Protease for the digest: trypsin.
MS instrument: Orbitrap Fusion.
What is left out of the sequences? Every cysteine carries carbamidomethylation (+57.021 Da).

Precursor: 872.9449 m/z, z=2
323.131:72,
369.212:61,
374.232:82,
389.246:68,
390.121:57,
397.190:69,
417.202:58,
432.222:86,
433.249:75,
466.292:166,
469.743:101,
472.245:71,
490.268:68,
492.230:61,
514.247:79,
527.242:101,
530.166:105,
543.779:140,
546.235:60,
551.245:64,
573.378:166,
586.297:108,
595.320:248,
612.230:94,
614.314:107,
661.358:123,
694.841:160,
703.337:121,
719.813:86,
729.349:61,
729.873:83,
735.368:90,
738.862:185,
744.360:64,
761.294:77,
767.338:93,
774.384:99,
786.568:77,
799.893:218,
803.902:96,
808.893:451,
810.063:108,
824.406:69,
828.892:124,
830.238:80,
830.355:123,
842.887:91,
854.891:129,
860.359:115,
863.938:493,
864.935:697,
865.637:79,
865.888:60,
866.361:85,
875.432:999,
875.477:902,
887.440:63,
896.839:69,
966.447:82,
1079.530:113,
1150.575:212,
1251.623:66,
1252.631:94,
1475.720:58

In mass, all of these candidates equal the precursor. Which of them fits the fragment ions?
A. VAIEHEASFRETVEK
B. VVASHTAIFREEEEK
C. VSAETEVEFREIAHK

Candidate B. The b and y ion matches total 2 for A, 9 for B and 1 for C.

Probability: 99%
Annotation:
y_7	966.45
y_8	1079.53
y_9	1150.58
y_10	1251.62
y_11++	694.84
y_12	1475.72
b_6	595.32
b_13++	735.37
b_14++	799.89
y_12-H2O++	729.35
precursor-H2O++	863.94
y_10 13C	1252.63